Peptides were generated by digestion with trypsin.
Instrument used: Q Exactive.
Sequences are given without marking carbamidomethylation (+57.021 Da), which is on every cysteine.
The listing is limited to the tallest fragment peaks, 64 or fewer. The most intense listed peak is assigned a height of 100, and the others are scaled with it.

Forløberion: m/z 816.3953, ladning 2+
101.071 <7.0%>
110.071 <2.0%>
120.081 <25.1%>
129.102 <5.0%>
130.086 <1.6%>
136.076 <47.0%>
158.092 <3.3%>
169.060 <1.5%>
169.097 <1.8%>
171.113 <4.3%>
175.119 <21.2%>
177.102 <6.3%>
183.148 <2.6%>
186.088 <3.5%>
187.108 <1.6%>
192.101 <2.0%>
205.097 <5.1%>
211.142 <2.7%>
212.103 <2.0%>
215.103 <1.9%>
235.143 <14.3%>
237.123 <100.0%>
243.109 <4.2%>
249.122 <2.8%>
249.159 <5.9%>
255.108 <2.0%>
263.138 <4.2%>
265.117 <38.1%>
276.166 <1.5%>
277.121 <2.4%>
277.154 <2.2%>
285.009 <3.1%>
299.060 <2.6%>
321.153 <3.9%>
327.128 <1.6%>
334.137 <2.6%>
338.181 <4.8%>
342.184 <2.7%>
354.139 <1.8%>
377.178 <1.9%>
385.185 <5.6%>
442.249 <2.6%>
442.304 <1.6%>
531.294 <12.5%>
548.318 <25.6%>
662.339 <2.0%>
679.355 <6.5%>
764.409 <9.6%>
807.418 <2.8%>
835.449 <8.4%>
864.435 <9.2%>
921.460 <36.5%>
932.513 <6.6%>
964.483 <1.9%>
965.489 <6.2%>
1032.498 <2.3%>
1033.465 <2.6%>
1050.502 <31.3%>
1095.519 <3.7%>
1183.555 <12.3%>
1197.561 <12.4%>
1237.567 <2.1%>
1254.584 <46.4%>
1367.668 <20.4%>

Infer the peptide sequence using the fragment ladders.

The precursor sits at m/z 816.3953 with charge 2+, so the neutral mass is 1630.776 Da.

y series, reading in from the C-terminus, initial value water plus a proton (19.018):
y1 175.119: +156.101 = R
y2 338.181: +163.062 = Y
y4 548.318: +210.137 = tentatively L/I + P, order unknown
y5 679.355: +131.037 = M
y6 807.418: +128.063 = Q
y7 864.435: +57.017 = G
y8 921.460: +57.025 = G
y9 1050.502: +129.042 = E
y10 1197.561: +147.059 = F
y11 1254.584: +57.023 = G
y12 1367.668: +113.084 = L/I
Difference between MH+ and the last y ion: 264.12 = tentatively T + Y, order unknown

These singly charged ions give only part of the sequence: [gap 264.12]LGFEGGQM[gap 210.137]YR. Mass does not tell L from I, so L stands for either.

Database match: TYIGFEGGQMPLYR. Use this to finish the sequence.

264.12 Da is TY, whose residues add up to 264.111.
210.137 Da is PL, whose residues add up to 210.137.
Whole peptide: calculated 1630.781 Da, measured 1630.776.

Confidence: almost certain
Fragment matches: y1 = 175.119; y2 = 338.181; y4 = 548.318; y5 = 679.355; y6 = 807.418; y7 = 864.435; y8 = 921.460; y9 = 1050.502; y10 = 1197.561; y11 = 1254.584; y12 = 1367.668; b2 = 265.117; y1-NH3 = 158.092; y2-NH3 = 321.153; y4-NH3 = 531.294; y5-NH3 = 662.339; y9-H2O = 1032.498; y9-NH3 = 1033.465; y11-NH3 = 1237.567; a2 = 237.123; IG internal = 171.113; GF-CO internal = 177.102; PL-CO internal = 183.148; GQ internal = 186.088; GF internal = 205.097; PL internal = 211.142; GGQ internal = 243.109; YI-CO internal = 249.159; YI internal = 277.154; GFE internal = 334.137; MPL internal = 342.184; immonium Q = 101.071; immonium F = 120.081; immonium Y = 136.076